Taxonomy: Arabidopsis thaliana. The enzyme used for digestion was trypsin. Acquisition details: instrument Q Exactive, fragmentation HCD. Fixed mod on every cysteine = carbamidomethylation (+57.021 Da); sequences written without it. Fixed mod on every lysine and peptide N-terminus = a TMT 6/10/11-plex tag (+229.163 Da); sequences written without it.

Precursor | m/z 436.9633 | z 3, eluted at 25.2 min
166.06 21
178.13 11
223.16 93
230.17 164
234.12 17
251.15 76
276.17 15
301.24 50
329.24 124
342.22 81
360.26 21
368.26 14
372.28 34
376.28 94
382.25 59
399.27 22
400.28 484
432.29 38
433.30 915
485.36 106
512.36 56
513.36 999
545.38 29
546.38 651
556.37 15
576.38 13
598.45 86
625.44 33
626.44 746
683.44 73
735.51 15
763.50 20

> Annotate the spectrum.
| m/z | ion |
|---|---|
| 376.28 | y1 |
| 433.30 | y2 |
| 546.38 | y3 |
| 683.44 | y4 |
| 342.22 | y4(2+) |
| 329.24 | b1 |
| 400.28 | b2 |
| 513.36 | b3 |
| 626.44 | b4 |
| 763.50 | b5 |
| 382.25 | b5(2+) |
| 301.24 | a1 |
| 372.28 | a2 |
| 485.36 | a3 |
| 598.45 | a4 |
| 735.51 | a5 |
| 223.16 | LH-28 internal |
| 251.15 | LH internal |
| 230.17 | intact tag |

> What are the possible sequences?
VALLHLGK - 99%

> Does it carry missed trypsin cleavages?
The peptide contains none.

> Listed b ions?
b1, b2, b3, b4 and b5.

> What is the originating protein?
Adenosylhomocysteinase 1 (SAHH1, O23255), residues 447 to 454; it is shared, with other genes numbering 1.